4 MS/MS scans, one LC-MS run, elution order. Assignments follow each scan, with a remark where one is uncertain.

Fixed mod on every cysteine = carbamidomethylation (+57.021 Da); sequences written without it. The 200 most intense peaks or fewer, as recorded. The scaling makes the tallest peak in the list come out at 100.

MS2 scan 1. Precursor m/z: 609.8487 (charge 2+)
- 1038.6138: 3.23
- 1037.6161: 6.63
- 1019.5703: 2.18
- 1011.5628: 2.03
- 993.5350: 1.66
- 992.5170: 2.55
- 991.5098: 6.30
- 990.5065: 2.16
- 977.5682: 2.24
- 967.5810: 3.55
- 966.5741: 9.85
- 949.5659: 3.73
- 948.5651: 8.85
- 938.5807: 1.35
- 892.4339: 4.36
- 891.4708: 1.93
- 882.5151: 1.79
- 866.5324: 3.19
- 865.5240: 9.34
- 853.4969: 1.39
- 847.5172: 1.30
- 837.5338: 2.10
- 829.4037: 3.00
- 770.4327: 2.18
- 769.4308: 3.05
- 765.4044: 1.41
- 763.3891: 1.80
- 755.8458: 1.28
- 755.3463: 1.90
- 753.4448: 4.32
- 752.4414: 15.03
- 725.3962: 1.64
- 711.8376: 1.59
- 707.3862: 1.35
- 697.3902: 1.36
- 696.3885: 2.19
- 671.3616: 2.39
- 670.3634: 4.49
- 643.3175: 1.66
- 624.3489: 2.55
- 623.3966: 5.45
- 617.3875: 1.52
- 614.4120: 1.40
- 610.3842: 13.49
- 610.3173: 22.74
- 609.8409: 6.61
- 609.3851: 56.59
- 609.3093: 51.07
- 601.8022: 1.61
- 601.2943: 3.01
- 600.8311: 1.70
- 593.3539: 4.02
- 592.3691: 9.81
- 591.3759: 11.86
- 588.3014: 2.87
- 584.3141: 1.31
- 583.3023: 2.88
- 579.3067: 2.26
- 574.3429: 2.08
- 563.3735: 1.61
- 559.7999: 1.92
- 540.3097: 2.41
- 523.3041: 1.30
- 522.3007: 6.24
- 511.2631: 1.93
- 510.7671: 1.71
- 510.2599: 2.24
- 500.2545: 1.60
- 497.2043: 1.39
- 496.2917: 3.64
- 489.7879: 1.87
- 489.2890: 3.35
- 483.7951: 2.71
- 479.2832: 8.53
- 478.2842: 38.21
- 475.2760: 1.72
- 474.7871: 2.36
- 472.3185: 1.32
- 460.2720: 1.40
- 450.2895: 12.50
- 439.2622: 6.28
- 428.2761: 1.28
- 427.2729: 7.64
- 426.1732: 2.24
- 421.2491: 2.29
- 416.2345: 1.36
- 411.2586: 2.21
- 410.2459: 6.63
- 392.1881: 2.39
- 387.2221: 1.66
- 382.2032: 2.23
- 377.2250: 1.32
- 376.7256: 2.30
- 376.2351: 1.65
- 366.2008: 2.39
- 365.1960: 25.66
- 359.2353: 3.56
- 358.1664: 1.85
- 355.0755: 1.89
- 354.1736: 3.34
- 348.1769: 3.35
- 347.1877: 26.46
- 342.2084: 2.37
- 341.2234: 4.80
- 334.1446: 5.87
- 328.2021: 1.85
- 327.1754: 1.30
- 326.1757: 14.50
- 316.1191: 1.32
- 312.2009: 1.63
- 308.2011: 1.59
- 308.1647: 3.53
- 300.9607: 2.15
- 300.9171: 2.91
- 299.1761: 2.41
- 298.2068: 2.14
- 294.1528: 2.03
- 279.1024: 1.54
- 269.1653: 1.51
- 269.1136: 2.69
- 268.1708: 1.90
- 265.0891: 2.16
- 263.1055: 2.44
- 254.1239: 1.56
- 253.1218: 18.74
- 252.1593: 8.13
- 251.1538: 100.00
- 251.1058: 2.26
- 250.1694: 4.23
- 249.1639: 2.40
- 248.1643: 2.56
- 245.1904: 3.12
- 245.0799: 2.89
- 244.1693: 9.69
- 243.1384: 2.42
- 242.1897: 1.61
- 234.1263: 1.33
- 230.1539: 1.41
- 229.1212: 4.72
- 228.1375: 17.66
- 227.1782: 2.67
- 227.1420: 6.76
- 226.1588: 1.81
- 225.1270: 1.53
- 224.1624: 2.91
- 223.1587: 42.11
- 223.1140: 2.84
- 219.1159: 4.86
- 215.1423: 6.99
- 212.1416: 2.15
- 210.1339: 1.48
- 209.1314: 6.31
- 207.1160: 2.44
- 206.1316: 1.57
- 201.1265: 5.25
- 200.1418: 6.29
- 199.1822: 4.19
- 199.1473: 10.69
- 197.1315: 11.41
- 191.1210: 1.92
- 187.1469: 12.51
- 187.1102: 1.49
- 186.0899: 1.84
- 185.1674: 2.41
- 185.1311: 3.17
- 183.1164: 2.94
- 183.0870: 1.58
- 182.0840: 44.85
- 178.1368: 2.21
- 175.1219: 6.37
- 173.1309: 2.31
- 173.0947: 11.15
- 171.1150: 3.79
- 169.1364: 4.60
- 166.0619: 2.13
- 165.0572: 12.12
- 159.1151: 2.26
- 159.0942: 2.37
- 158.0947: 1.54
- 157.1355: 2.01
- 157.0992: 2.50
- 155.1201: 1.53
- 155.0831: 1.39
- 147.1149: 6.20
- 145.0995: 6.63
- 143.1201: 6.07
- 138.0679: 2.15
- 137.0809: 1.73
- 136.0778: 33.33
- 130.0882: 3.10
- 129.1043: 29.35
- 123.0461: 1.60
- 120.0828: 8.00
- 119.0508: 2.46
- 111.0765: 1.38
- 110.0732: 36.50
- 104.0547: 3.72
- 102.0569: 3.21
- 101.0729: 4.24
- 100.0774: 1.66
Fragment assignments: -
Proposed sequence: unassigned

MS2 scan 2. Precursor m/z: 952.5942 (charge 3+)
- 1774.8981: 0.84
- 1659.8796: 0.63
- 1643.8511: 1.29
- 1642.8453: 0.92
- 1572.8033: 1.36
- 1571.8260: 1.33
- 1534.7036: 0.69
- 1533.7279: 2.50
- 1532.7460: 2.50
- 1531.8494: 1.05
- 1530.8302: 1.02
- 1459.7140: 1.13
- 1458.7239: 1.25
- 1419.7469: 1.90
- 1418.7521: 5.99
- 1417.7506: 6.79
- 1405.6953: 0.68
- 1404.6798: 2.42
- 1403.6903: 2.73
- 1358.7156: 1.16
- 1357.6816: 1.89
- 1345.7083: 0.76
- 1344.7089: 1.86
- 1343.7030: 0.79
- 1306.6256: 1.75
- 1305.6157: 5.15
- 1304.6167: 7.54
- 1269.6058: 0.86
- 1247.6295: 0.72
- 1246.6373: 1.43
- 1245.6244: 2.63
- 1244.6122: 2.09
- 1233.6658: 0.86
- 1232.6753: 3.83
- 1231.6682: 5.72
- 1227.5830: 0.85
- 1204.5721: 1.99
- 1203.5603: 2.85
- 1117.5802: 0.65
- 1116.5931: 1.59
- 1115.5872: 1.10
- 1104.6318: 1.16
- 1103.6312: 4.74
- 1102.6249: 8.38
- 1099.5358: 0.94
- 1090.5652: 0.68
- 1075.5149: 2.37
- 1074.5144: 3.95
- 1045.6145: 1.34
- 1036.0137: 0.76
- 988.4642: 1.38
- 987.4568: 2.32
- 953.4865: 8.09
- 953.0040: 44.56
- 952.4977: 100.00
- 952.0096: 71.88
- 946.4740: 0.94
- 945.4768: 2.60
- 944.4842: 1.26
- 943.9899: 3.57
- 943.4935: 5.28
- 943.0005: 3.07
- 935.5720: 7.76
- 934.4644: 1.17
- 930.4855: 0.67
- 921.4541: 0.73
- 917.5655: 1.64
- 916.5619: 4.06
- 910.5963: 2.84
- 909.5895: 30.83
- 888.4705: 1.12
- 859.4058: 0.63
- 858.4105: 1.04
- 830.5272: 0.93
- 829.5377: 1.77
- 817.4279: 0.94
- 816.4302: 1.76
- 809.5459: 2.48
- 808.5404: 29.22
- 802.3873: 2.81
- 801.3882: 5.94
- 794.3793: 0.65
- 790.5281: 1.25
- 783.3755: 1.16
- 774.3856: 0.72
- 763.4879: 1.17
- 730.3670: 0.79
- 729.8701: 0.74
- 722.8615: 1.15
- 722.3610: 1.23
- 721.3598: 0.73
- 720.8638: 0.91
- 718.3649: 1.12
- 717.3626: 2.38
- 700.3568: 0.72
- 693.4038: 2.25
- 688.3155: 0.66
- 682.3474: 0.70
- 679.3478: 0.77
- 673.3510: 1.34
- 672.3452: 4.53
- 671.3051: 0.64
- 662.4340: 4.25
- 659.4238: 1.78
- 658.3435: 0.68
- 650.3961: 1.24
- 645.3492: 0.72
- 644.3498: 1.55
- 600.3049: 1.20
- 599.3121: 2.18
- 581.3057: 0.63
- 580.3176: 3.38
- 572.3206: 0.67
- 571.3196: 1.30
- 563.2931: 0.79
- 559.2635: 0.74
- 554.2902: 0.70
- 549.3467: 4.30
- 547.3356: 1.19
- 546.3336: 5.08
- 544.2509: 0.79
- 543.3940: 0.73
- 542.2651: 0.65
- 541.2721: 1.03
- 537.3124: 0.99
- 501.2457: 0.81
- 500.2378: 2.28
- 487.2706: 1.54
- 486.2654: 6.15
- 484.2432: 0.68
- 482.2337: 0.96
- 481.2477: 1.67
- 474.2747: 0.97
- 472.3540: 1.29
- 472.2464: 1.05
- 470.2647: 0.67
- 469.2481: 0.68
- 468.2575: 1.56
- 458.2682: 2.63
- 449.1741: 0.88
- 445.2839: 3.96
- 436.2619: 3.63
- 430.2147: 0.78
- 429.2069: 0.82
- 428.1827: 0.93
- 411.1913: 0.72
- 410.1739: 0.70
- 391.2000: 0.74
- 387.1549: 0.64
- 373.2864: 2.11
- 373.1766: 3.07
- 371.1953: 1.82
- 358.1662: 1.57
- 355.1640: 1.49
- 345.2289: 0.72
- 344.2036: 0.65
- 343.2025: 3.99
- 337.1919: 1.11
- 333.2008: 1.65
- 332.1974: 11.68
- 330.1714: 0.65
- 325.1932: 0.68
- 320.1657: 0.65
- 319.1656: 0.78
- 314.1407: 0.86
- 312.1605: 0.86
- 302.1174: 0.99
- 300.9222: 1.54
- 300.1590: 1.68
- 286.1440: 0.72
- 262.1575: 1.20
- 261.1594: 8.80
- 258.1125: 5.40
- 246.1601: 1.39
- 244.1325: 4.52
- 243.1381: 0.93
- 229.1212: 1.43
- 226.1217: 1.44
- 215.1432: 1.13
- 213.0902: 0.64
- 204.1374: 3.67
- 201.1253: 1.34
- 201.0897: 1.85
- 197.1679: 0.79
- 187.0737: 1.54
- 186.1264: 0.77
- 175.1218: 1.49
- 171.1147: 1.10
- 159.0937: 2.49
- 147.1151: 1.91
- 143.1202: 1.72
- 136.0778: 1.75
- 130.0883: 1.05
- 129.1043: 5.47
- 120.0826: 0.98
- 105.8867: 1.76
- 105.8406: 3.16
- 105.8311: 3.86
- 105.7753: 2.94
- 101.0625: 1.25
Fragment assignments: -
Proposed sequence: none found

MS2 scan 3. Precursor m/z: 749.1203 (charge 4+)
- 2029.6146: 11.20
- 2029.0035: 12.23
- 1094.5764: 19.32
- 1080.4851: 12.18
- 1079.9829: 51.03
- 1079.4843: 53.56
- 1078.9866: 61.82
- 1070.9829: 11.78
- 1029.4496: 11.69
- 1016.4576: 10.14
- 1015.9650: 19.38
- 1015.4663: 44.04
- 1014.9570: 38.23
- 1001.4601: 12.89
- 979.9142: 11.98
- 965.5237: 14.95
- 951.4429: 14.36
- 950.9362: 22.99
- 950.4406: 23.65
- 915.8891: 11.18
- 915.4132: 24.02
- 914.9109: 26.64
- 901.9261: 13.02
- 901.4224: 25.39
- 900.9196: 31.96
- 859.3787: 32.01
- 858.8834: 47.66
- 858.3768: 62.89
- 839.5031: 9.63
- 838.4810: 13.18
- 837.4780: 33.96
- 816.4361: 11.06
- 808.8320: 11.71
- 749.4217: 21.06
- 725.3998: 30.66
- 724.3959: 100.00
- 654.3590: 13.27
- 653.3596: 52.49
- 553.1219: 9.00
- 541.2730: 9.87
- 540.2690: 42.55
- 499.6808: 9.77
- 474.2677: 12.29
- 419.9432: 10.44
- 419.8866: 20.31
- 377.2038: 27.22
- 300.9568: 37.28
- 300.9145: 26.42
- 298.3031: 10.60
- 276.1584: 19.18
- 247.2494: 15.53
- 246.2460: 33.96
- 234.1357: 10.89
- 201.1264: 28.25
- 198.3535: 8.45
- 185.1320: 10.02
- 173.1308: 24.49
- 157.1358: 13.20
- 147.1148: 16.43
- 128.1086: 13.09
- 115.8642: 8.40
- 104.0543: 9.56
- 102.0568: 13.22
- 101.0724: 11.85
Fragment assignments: -
Proposed sequence: no confident match

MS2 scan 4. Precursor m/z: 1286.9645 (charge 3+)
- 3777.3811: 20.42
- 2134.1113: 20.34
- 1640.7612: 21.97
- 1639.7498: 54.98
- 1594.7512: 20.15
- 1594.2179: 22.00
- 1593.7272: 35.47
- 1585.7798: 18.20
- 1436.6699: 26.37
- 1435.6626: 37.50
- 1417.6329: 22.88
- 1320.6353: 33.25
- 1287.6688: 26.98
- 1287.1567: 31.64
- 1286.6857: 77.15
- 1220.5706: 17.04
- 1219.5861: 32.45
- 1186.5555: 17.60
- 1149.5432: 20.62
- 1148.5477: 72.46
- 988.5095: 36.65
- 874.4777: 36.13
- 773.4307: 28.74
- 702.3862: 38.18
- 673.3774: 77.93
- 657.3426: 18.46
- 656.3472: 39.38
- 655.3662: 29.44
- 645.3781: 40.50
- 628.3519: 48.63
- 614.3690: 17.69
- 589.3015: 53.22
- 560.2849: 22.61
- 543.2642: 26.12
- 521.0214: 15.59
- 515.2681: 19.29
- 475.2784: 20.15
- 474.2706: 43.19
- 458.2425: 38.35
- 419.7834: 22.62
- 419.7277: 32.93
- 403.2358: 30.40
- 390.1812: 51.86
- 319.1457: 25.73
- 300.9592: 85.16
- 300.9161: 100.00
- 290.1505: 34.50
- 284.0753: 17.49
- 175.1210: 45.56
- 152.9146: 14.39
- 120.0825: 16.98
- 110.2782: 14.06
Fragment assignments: 175.1210 is y1 | 290.1505 is y2 | 403.2358 is y3 | 474.2706 is y4 | 589.3015 is y5 | 702.3862 is y6 | 773.4307 is y7 | 874.4777 is y8 | 988.5095 is y9 | 1148.5477 is y10 | 1219.5861 is y11 | 1320.6353 is y12 | 1435.6626 is y13 | 1639.7498 is y15 | 1593.7272 is y30++ | 319.1457 is b3 | 390.1812 is b4 | 560.2849 is b6 | 673.3774 is b7 | 1585.7798 is b16 | 1417.6329 is y13-H2O | 543.2642 is b6-NH3 | 655.3662 is b7-H2O | 656.3472 is b7-NH3 | 645.3781 is a7 | 120.0825 is imm(F) | 475.2784 is y4 isotope | 1149.5432 is y10 isotope | 1436.6699 is y13 isotope | 1594.2179 is y30++ isotope | 1640.7612 is y15 isotope
Proposed sequence: GFNAIGLPGTIDNDISGTDFTIGFDTACNTALDAIDR
Conf.: confident
Alternatives: none close

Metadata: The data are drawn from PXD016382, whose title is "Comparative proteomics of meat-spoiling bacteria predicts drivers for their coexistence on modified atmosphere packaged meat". Proteolysis was carried out with trypsin. Instrument = Q Exactive HF-X; fragmentation = HCD.